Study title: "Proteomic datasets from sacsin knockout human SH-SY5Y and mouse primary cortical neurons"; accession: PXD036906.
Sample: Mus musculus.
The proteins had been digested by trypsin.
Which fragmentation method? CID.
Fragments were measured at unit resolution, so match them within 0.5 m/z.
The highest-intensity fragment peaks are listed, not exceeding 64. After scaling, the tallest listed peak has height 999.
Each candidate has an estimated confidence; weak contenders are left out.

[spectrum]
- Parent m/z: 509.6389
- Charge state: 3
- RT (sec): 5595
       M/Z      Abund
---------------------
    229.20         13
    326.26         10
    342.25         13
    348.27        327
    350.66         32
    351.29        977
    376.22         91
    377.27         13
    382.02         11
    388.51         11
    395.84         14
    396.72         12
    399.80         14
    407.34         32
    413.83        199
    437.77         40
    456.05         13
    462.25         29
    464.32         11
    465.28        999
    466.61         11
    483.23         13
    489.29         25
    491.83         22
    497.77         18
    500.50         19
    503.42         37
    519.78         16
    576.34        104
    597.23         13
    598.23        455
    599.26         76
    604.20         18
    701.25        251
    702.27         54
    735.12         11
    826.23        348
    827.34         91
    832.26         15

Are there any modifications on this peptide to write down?
Yes - a TMT 6/10/11-plex tag on the N-terminus and a TMT 6/10/11-plex tag on K10.

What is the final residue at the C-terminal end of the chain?
Lysine, written K.

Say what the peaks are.
376.22,y1 +K[TMT6plex]
489.29,y2 +L
701.25,y4 +PD
351.29,y4^2+
465.28,y6^2+ +PM
598.23,b4
348.27,b5^2+ +P
826.23,b6 +M
413.83,b6^2+
462.25,b7^2+ +P
576.34,b9^2+ +DL
377.27,y1 isotope
599.26,b4 isotope
702.27,y4 isotope
827.34,b6 isotope

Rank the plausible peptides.
* [TMT6plex]-TAPVPMPDLK[TMT6plex], 99%

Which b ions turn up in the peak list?
b4, b5, b6, b7 and b9.

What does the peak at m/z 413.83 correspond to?
For m/z 413.83, the assignment is b6^2+: the first 6 residues (TAPVPM), charge 2+.

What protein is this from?
Microtubule-associated protein tau (Mapt, P10637), residues 537 to 546.